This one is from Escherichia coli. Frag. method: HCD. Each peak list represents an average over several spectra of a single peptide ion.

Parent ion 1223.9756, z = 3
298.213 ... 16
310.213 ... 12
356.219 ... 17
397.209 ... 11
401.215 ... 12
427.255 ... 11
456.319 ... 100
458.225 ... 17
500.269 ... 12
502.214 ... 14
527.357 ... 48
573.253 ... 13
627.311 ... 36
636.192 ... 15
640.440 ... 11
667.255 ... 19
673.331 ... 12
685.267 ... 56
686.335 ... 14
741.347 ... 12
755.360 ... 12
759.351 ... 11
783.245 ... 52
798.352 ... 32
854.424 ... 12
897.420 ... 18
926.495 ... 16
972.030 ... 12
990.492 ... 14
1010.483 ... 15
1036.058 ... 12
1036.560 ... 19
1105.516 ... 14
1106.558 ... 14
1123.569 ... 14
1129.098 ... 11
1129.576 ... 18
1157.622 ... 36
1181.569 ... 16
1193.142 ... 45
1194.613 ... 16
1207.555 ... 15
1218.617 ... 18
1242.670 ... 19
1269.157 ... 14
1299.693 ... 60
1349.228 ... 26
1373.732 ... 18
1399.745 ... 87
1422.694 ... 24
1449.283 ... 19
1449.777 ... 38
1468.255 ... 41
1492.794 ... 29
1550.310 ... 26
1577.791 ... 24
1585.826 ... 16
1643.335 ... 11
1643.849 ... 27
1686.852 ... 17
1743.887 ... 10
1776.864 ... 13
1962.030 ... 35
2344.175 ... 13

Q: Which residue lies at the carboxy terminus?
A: Lysine [K].

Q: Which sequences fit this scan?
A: IALSDADSVTVNVAGWQGEISREQFNELIAPLVK
Conf.: almost certain, 99%

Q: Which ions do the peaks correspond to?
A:
* 456.319 = y4
* 527.357 = y5
* 640.440 = y6
* 972.030 = y17(2+)
* 1036.058 = y18(2+)
* 1129.098 = y19(2+)
* 1157.622 = y20(2+)
* 1193.142 = y21(2+)
* 1242.670 = y22(2+)
* 1299.693 = y23(2+)
* 1349.228 = y24(2+)
* 1399.745 = y25(2+)
* 1449.283 = y26(2+)
* 1492.794 = y27(2+)
* 1550.310 = y28(2+)
* 1585.826 = y29(2+)
* 1643.335 = y30(2+)
* 1686.852 = y31(2+)
* 298.213 = b3
* 500.269 = b5
* 686.335 = b7
* 755.360 = b8-18
* 854.424 = b9-18
* 310.213 = internal-PLV
* 356.219 = internal-ELI
* 427.255 = internal-ELIA
* 1036.560 = y18(2+) isotope
* 1449.777 = y26(2+) isotope
* 1643.849 = y30(2+) isotope

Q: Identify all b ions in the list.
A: b3, b5 and b7.

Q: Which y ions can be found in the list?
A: y4, y5, y6, y17, y18, y19, y20, y21, y22, y23, y24, y25, y26, y27, y28, y29, y30 and y31.

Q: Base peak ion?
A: m/z 456.319 represents y4, namely the last 4 residues (PLVK), charge 1+.